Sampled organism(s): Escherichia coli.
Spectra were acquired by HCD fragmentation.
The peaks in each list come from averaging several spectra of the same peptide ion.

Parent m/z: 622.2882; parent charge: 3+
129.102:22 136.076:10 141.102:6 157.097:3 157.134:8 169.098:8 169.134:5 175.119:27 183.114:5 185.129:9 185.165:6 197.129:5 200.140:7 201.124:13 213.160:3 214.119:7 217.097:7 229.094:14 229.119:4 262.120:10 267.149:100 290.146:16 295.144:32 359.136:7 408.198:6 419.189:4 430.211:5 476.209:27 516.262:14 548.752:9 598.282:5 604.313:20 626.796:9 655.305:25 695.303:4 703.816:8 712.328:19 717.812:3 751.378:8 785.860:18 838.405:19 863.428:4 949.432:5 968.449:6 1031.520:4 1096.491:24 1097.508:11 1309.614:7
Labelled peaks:
- 267.149: a2
- 295.144: b2
- 175.119: y1
- 476.209: y4
- 655.305: y12(2+)
- 1096.491: y9
- 129.102: int(GV-CO)
- 712.328: y13(2+)
- 838.405: y7
- 785.860: y14(2+)
- 290.146: y2
- 229.094: int(NGG)
- 201.124: int(VE-CO)
- 1097.508: y9 isotope
- 262.120: int(FN)
- 626.796: y11(2+)
- 548.752: y9(2+)
- 703.816: y13-NH3(2+)
- 751.378: y6
- 214.119: int(GGV)
- 1309.614: y12
- 598.282: y10(2+)
- 949.432: y8-H2O
- 229.119: int(VE)
- 419.189: y3
- 157.097: int(GV)
Top candidate: FFFNGGVEESFKGEDR
Match probability: 0.99
Modified residues: none
Chemical formula: C85H117N21O27
Monoisotopic mass: 1863.8428 Da
Share of listed intensity explained: 75%
Bond coverage: 12 of 15
Species: Escherichia coli
Residues whose order the peaks leave open: F11-K12